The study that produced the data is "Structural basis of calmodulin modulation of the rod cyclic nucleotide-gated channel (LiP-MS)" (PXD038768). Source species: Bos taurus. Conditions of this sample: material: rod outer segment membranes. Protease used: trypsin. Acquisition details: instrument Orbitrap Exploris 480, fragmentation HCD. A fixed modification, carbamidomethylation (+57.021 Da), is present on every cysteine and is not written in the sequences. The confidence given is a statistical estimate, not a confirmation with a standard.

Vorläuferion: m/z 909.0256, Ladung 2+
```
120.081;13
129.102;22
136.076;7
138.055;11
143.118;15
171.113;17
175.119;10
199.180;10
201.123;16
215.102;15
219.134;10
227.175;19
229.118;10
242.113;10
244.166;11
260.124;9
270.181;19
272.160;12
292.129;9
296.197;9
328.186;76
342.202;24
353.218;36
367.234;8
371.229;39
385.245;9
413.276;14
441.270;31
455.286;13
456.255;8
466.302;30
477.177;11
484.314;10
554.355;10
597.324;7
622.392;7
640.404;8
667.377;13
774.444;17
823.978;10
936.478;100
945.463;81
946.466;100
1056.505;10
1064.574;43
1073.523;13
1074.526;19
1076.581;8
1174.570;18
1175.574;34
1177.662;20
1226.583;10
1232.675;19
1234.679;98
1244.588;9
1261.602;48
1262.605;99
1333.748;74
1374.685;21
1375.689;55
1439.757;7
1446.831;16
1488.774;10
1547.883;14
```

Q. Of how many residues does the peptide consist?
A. It contains 17 residues.

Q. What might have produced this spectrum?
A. GIVTIVGLKPETTYAVR
P(correct): 90%

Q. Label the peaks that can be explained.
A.
- immonium Y, 136.076
- a(2), 143.118
- b(2), 171.113
- y(1), 175.119
- b(3), 270.181
- b(4)-H2O, 353.218
- b(4), 371.229
- internal VTIV, 413.276
- b(5)-H2O, 466.302
- b(5), 484.314
- b(7)-H2O, 622.392
- b(7), 640.404
- y(12)²⁺, 667.377
- y(14)²⁺, 774.444
- y(15)²⁺, 823.978
- y(8), 936.478
- y(9), 1064.574
- y(10), 1177.662
- y(11), 1234.679
- y(12), 1333.748
- y(13), 1446.831
- y(14), 1547.883

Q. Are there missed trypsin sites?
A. None present.

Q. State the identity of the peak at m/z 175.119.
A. You are looking at y(1) at m/z 175.119, which corresponds to the last residue (R), charge 1+.

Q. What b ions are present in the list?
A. b2, b3, b4, b5 and b7.

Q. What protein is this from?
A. Neural cell adhesion molecule 1 (NCAM1, P31836), residues 568 to 584 (other genes whose proteins hold it: 1).